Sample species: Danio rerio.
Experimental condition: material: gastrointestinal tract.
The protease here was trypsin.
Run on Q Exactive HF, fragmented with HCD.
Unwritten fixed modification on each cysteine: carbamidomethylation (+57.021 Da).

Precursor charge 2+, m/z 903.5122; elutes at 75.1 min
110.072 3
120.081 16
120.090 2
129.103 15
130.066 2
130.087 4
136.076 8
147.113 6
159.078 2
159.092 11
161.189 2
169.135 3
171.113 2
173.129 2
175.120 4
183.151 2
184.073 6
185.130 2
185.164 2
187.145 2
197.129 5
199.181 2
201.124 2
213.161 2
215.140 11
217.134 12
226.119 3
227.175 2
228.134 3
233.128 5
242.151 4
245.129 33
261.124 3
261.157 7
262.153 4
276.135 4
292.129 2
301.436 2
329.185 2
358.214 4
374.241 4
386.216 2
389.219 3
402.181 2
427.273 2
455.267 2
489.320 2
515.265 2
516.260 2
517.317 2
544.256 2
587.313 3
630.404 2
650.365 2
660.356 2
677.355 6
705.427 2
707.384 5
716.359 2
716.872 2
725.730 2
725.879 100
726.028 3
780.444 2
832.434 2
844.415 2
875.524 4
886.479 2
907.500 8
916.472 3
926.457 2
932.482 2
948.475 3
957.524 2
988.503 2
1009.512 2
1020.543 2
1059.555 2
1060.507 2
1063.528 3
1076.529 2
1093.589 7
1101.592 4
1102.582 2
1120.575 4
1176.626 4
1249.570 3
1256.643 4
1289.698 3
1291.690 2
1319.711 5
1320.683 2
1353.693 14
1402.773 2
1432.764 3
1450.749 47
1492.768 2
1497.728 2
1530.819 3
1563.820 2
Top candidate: KFQILNDEIFAILNK [probable]
PTMs: none
Elemental formula: C85H136N20O23
Theoretical neutral mass: 1805.0087 Da
Mass error: +0.6 ppm
Matched intensity: 17%
Bond coverage: 9 of 14
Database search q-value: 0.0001
From protein: Cytoplasmic FMR1-interacting protein 1 homolog (cyfip1, Q90YM8)
Residues: 1210-1224
Precursor neutral mass: 1805.010 Da
Stretches of unproven order: K1-Q3, N6-E8, F10-A11
Fragment ions: 147.113 (y1), 261.157 (y2), 374.241 (y3), 705.427 (y6), 1176.626 (y10), 1289.698 (y11), 1402.773 (y12), 517.317 (b4), 630.404 (b5), 988.503 (b8), 1101.592 (b9), 1319.711 (b11), 660.356 (b11++), 1432.764 (b12), 129.103 (y1-H2O), 130.087 (y1-NH3), 386.216 (b3-H2O), 489.320 (a4), 120.081 (immonium F)